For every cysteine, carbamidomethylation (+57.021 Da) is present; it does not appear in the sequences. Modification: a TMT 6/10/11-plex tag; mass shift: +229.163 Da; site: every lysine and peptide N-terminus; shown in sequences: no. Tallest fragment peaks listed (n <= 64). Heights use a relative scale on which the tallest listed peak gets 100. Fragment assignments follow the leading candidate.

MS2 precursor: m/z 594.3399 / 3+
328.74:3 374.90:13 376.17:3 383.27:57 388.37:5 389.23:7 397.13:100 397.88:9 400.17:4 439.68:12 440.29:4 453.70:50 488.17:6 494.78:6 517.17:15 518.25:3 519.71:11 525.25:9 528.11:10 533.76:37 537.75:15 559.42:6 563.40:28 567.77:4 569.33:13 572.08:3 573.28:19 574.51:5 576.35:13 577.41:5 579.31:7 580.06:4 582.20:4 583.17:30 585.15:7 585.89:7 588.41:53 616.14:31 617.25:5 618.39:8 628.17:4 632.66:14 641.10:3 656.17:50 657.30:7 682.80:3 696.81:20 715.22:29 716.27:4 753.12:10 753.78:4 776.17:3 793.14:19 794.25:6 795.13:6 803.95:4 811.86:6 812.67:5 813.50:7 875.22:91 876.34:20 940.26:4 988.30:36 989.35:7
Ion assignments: 517.17: y4 | 616.14: y5 +V | 715.22: y6 +V | 875.22: y7 +C | 988.30: y8 +L | 563.40: y9++ +H | 400.17: b2 +GL | 528.11: b3 +Q | 656.17: b4 +Q | 793.14: b5 +H | 397.13: b5++ | 453.70: b6++ +L | 533.76: b7++ +C | 583.17: b8++ +V | 632.66: b9++ +V | 696.81: b10++ +Q | 753.12: b11++ +L | 776.17: b5-NH3 | 525.25: b7-NH3++ or b7-H2O++ | 588.41: precursor-H2O+++ | 518.25: y4 13C | 617.25: y5 13C | 657.30: b4 13C | 716.27: y6 13C | 794.25: b5 13C | 876.34: y7 13C | 989.35: y8 13C
Sequence: GLQQHLCVVQLTR, probability 99%
Theoretical neutral mass: 1779.9981 Da
Error: -0.1 ppm
Matched intensity: 70%
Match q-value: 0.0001
Protein match: N-alpha-acetyltransferase 25, NatB auxiliary subunit (Naa25, Q8BWZ3)
Species: Mus musculus
Residues the ladder does not order: G1-L2, T12-R13

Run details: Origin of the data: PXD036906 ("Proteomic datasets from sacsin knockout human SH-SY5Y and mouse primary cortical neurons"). The biological material was derived from Mus musculus. Protease: trypsin. Acquired with CID fragmentation. Low-resolution MS/MS; allow 0.5 m/z on fragment masses.